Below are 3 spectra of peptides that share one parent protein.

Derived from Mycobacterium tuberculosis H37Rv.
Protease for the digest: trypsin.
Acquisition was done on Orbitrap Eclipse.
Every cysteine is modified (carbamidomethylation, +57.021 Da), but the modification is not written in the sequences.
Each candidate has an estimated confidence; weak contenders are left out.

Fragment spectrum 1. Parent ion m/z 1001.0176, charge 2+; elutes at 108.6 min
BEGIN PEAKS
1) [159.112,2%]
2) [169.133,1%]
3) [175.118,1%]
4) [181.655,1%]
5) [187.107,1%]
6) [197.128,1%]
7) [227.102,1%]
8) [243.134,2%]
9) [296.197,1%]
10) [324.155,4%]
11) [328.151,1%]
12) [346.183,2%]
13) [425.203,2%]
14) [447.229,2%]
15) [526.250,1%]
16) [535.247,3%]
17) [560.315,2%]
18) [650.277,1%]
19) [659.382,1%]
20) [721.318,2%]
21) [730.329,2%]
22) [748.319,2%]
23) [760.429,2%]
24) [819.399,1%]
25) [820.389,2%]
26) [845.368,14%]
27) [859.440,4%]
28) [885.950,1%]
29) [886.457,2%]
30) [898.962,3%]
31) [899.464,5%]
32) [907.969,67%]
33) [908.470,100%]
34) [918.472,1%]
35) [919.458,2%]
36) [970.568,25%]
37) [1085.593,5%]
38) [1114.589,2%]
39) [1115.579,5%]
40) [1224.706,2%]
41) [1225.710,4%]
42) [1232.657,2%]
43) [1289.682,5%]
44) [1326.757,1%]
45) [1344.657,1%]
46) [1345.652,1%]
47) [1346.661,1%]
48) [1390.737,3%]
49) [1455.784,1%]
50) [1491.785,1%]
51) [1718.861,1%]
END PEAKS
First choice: SVPPETTGFDPLTVLTGGGR
Confidence: near certain, 99%
Peak labels:
BEGIN PEAKS
1) [159.112,2%] [a2]
2) [169.133,1%] [VP-CO internal]
3) [175.118,1%] [y1]
4) [181.655,1%] [unassigned]
5) [187.107,1%] [b2]
6) [197.128,1%] [VP internal]
7) [227.102,1%] [PE internal]
8) [243.134,2%] [unassigned]
9) [296.197,1%] [unassigned]
10) [324.155,4%] [PPE internal]
11) [328.151,1%] [PET internal]
12) [346.183,2%] [y4]
13) [425.203,2%] [PPET internal]
14) [447.229,2%] [y5]
15) [526.250,1%] [PPETT internal]
16) [535.247,3%] [unassigned]
17) [560.315,2%] [y6]
18) [650.277,1%] [unassigned]
19) [659.382,1%] [y7]
20) [721.318,2%] [unassigned]
21) [730.329,2%] [unassigned]
22) [748.319,2%] [unassigned]
23) [760.429,2%] [y8]
24) [819.399,1%] [unassigned]
25) [820.389,2%] [unassigned]
26) [845.368,14%] [unassigned]
27) [859.440,4%] [y17++]
28) [885.950,1%] [unassigned]
29) [886.457,2%] [unassigned]
30) [898.962,3%] [y18-H2O++]
31) [899.464,5%] [y18-H2O++ isotope]
32) [907.969,67%] [y18++]
33) [908.470,100%] [y18++ isotope]
34) [918.472,1%] [unassigned]
35) [919.458,2%] [unassigned]
36) [970.568,25%] [y10]
37) [1085.593,5%] [y11]
38) [1114.589,2%] [unassigned]
39) [1115.579,5%] [unassigned]
40) [1224.706,2%] [unassigned]
41) [1225.710,4%] [unassigned]
42) [1232.657,2%] [y12]
43) [1289.682,5%] [y13]
44) [1326.757,1%] [unassigned]
45) [1344.657,1%] [unassigned]
46) [1345.652,1%] [unassigned]
47) [1346.661,1%] [unassigned]
48) [1390.737,3%] [y14]
49) [1455.784,1%] [unassigned]
50) [1491.785,1%] [y15]
51) [1718.861,1%] [unassigned]
END PEAKS

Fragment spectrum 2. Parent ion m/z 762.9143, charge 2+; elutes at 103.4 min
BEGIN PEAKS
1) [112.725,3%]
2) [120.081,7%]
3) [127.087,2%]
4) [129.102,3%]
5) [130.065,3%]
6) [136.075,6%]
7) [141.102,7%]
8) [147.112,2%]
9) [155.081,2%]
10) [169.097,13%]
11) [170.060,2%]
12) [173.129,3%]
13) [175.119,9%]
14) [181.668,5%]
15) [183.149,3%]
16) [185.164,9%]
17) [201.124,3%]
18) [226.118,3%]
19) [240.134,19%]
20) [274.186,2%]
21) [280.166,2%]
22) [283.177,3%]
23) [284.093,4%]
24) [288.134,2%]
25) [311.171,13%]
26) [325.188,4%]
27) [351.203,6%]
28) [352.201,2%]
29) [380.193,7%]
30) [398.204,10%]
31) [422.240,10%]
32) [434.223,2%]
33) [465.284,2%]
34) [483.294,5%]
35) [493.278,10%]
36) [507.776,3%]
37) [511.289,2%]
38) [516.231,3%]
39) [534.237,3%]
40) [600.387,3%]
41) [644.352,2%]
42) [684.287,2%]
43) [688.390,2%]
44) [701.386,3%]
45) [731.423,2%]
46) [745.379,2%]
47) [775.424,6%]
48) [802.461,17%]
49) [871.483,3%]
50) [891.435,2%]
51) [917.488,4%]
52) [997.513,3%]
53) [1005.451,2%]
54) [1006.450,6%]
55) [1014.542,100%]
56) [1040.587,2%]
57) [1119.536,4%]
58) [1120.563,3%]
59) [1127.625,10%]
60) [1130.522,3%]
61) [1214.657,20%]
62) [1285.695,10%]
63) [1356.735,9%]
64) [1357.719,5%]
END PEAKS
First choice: PAAASLPDAMGALLAR
Confidence: near certain, 99%
Peak labels:
BEGIN PEAKS
1) [112.725,3%] [unassigned]
2) [120.081,7%] [unassigned]
3) [127.087,2%] [unassigned]
4) [129.102,3%] [unassigned]
5) [130.065,3%] [unassigned]
6) [136.075,6%] [unassigned]
7) [141.102,7%] [a2]
8) [147.112,2%] [unassigned]
9) [155.081,2%] [unassigned]
10) [169.097,13%] [b2]
11) [170.060,2%] [unassigned]
12) [173.129,3%] [SL-CO internal]
13) [175.119,9%] [y1]
14) [181.668,5%] [unassigned]
15) [183.149,3%] [unassigned]
16) [185.164,9%] [unassigned]
17) [201.124,3%] [SL internal]
18) [226.118,3%] [unassigned]
19) [240.134,19%] [b3]
20) [274.186,2%] [unassigned]
21) [280.166,2%] [unassigned]
22) [283.177,3%] [a4]
23) [284.093,4%] [unassigned]
24) [288.134,2%] [unassigned]
25) [311.171,13%] [b4]
26) [325.188,4%] [unassigned]
27) [351.203,6%] [unassigned]
28) [352.201,2%] [unassigned]
29) [380.193,7%] [b5-H2O]
30) [398.204,10%] [b5]
31) [422.240,10%] [unassigned]
32) [434.223,2%] [unassigned]
33) [465.284,2%] [unassigned]
34) [483.294,5%] [a6]
35) [493.278,10%] [b6-H2O]
36) [507.776,3%] [y10++]
37) [511.289,2%] [b6]
38) [516.231,3%] [unassigned]
39) [534.237,3%] [unassigned]
40) [600.387,3%] [y6]
41) [644.352,2%] [unassigned]
42) [684.287,2%] [unassigned]
43) [688.390,2%] [unassigned]
44) [701.386,3%] [unassigned]
45) [731.423,2%] [y7]
46) [745.379,2%] [unassigned]
47) [775.424,6%] [unassigned]
48) [802.461,17%] [y8]
49) [871.483,3%] [unassigned]
50) [891.435,2%] [unassigned]
51) [917.488,4%] [y9]
52) [997.513,3%] [y10-NH3]
53) [1005.451,2%] [unassigned]
54) [1006.450,6%] [unassigned]
55) [1014.542,100%] [y10]
56) [1040.587,2%] [unassigned]
57) [1119.536,4%] [unassigned]
58) [1120.563,3%] [unassigned]
59) [1127.625,10%] [y11]
60) [1130.522,3%] [unassigned]
61) [1214.657,20%] [y12]
62) [1285.695,10%] [y13]
63) [1356.735,9%] [y14]
64) [1357.719,5%] [unassigned]
END PEAKS

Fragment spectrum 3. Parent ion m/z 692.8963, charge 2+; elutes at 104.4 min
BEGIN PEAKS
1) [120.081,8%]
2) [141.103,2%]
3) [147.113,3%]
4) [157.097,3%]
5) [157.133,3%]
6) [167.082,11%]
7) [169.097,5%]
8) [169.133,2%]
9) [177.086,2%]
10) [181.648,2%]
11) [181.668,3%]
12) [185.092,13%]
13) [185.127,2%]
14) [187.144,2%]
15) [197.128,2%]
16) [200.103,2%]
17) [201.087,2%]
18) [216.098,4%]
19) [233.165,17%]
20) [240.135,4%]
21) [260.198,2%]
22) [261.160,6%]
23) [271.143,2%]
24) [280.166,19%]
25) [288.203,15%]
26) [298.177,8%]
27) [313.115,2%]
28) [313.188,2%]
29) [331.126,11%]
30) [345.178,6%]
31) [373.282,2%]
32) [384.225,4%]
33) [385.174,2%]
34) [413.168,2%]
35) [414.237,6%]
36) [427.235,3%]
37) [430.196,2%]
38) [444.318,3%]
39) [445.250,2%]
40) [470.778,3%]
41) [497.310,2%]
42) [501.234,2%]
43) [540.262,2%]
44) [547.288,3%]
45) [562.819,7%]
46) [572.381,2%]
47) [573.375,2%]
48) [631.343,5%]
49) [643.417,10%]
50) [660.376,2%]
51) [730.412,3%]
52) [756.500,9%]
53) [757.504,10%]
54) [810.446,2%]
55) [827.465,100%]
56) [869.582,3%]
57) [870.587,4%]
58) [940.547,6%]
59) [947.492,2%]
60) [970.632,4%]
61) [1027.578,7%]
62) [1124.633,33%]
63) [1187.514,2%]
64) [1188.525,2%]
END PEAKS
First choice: FLPSIPVVEDLR
Confidence: near certain, 99%
Peak labels:
BEGIN PEAKS
1) [120.081,8%] [immonium F]
2) [141.103,2%] [unassigned]
3) [147.113,3%] [unassigned]
4) [157.097,3%] [PS-CO internal]
5) [157.133,3%] [unassigned]
6) [167.082,11%] [PS-H2O internal]
7) [169.097,5%] [unassigned]
8) [169.133,2%] [PV-CO internal]
9) [177.086,2%] [unassigned]
10) [181.648,2%] [unassigned]
11) [181.668,3%] [unassigned]
12) [185.092,13%] [PS internal]
13) [185.127,2%] [unassigned]
14) [187.144,2%] [unassigned]
15) [197.128,2%] [PV internal]
16) [200.103,2%] [unassigned]
17) [201.087,2%] [unassigned]
18) [216.098,4%] [unassigned]
19) [233.165,17%] [a2]
20) [240.135,4%] [unassigned]
21) [260.198,2%] [unassigned]
22) [261.160,6%] [b2]
23) [271.143,2%] [unassigned]
24) [280.166,19%] [LPS-H2O internal]
25) [288.203,15%] [y2]
26) [298.177,8%] [LPS internal]
27) [313.115,2%] [unassigned]
28) [313.188,2%] [unassigned]
29) [331.126,11%] [unassigned]
30) [345.178,6%] [unassigned]
31) [373.282,2%] [unassigned]
32) [384.225,4%] [unassigned]
33) [385.174,2%] [unassigned]
34) [413.168,2%] [unassigned]
35) [414.237,6%] [y7++]
36) [427.235,3%] [b4-H2O]
37) [430.196,2%] [unassigned]
38) [444.318,3%] [unassigned]
39) [445.250,2%] [b4]
40) [470.778,3%] [y8++]
41) [497.310,2%] [unassigned]
42) [501.234,2%] [unassigned]
43) [540.262,2%] [unassigned]
44) [547.288,3%] [unassigned]
45) [562.819,7%] [y10++]
46) [572.381,2%] [unassigned]
47) [573.375,2%] [unassigned]
48) [631.343,5%] [y5]
49) [643.417,10%] [unassigned]
50) [660.376,2%] [unassigned]
51) [730.412,3%] [y6]
52) [756.500,9%] [unassigned]
53) [757.504,10%] [unassigned]
54) [810.446,2%] [unassigned]
55) [827.465,100%] [y7]
56) [869.582,3%] [unassigned]
57) [870.587,4%] [unassigned]
58) [940.547,6%] [y8]
59) [947.492,2%] [unassigned]
60) [970.632,4%] [unassigned]
61) [1027.578,7%] [y9]
62) [1124.633,33%] [y10]
63) [1187.514,2%] [unassigned]
64) [1188.525,2%] [unassigned]
END PEAKS

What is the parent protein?
Possible protease IV SppA (Endopeptidase IV) (Signal peptide peptidase) (sppA, P95072).

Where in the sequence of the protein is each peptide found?
FLPSIPVVEDLR (27-38), SVPPETTGFDPLTVLTGGGR (64-83), PAAASLPDAMGALLAR (582-597).

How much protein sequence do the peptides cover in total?
Coverage by residue: 48 of 623 (8%).